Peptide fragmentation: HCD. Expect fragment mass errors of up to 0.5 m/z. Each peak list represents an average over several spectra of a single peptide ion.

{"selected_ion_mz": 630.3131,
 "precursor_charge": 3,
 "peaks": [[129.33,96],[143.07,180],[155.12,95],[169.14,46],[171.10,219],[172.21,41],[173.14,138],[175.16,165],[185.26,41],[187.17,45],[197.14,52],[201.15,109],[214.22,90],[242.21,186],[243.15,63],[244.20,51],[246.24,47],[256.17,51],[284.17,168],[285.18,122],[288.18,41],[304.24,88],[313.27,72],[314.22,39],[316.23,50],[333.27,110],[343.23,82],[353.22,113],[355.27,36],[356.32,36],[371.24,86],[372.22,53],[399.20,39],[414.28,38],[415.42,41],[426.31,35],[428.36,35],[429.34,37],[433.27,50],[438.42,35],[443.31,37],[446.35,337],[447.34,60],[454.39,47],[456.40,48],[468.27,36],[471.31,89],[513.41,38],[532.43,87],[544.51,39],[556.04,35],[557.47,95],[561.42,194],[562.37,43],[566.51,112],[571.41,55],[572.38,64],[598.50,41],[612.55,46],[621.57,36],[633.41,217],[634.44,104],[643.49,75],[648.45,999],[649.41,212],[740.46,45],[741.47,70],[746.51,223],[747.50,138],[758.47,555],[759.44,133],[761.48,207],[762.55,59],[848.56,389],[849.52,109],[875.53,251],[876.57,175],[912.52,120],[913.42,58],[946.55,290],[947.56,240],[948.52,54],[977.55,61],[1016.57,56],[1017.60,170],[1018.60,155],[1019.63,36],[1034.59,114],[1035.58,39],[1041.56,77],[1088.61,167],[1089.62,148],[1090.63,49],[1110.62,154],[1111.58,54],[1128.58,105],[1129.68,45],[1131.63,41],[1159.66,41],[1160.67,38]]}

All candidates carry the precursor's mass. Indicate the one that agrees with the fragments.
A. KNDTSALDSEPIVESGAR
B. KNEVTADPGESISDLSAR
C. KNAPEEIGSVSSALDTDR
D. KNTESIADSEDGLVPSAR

Answer: B
Totals of matched b and y ions: 5 for A, 24 for B, 4 for C and 7 for D.

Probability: 99%
Fragment assignments:
mz,ion
175.16,y1
246.24,y2
333.27,y3
446.35,y4
561.42,y5
648.45,y6
761.48,y7
848.56,y8
977.55,y9
1034.59,y10
1131.63,y11
566.51,y11++
471.31,b4
572.38,b5
643.49,b6
758.47,b7
912.52,b9
1041.56,b10
1128.58,b11
621.57,b12++
316.23,y3-NH3
429.34,y4-NH3
1016.57,y10-H2O
1017.60,y10-NH3
557.47,y11-H2O++
355.27,b3-NH3
740.46,b7-H2O
741.47,b7-NH3
1110.62,b11-H2O
447.34,y4 M+1
562.37,y5 M+1
649.41,y6 M+1
762.55,y7 M+1
849.52,y8 M+1
913.42,b9 M+1
1035.58,y10 M+1
1129.68,b11 M+1